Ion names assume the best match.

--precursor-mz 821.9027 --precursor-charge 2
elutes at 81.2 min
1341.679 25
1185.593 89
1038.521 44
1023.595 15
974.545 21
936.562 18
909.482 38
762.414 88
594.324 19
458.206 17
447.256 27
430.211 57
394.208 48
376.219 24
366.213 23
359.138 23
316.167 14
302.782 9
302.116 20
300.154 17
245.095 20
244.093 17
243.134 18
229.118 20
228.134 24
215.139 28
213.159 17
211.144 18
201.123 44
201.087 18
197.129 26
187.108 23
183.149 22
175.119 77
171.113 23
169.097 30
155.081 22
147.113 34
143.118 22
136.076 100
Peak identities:
y1 147.113
y4 376.219
y5 447.256
y6 594.324
y8 762.414
y9 909.482
y10 1038.521
y11 1185.593
y13 1341.679
b2 155.081
b3 302.116
b4 359.138
b5 458.206
b5-CH4SO 394.208
a5 430.211
internal FPA 316.167
Rank 1: GPM[Oxidation]GVFEFPAFAAGTK [98%]
Formula: C77H111N17O21S | Calculated monoisotopic mass: 1641.7861 Da | Mass error: +2.9 ppm | Backbone bonds with an ion: 11 of 15 | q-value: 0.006 | Measured neutral mass: 1641.791 Da | Specificity: one end was not made by the enzyme | Residues the ladder does not order: G1-P2, P9-A10, A13-T15

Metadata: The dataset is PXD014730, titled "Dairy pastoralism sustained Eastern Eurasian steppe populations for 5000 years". Sample details: organism: Homo sapiens (ancient); material: dental calculus; extract: demineralized, SP3 protein extraction. Digestion enzyme: trypsin. Instrument used: Q Exactive.